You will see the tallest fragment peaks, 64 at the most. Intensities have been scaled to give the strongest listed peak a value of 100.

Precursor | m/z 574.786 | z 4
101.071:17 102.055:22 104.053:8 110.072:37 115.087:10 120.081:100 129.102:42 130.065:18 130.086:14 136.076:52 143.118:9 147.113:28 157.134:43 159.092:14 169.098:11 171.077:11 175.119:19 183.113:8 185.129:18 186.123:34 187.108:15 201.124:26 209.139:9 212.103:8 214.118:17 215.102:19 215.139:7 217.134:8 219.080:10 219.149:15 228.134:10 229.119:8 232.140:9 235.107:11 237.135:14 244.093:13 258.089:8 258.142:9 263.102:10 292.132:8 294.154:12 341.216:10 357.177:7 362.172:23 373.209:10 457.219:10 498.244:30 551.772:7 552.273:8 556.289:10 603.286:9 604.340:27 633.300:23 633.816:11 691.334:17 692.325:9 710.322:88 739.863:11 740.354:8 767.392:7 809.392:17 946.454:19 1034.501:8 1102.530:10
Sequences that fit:
  VDFVQEVNVYGVHVPDHEGR isolated at M+1 | very likely, 90%
Mods: none; Elemental formula: C102H151N29O32; Theoretical neutral mass: 2294.1080 Da; Explained intensity: 61%; Bond coverage: 11 of 19; Protein: Long-chain fatty acid transport protein 2 (SLC27A2, O14975); Position in protein: 504-523; Observed mass: 2295.115 Da (M+1 peak); Order not shown by the fragments: V1-D2, V4-V7, N8-V9, G11-V12, P15-D16, H17-E18
Peak labels:
  101.07 imm(Q)
  102.06 imm(E)
  110.07 imm(H)
  120.08 imm(F)
  136.08 imm(Y)
  175.12 y1
  186.12 int VN-28
  187.11 a2
  201.12 int EV-28
  209.14 int VH-28
  214.12 int VN
  215.10 b2
  228.13 int VQ
  229.12 int EV
  232.14 y2
  235.11 int DF-28
  237.14 int VH
  263.10 int DF
  294.15 int GVH
  357.18 int VQE
  362.17 b3
  457.22 int YGVH
  498.24 y4
  551.77 y10^2
  552.27 y10^2+i
  633.30 y11^2
  710.32 y6
  739.86 y13^2
  809.39 y7
  946.45 y8
  1102.53 y10

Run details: The sample comes from Homo sapiens. The sample: material: liver tissue; method: LC-MS/MS, Q Exactive HF. Fragmentation was carried out by HCD.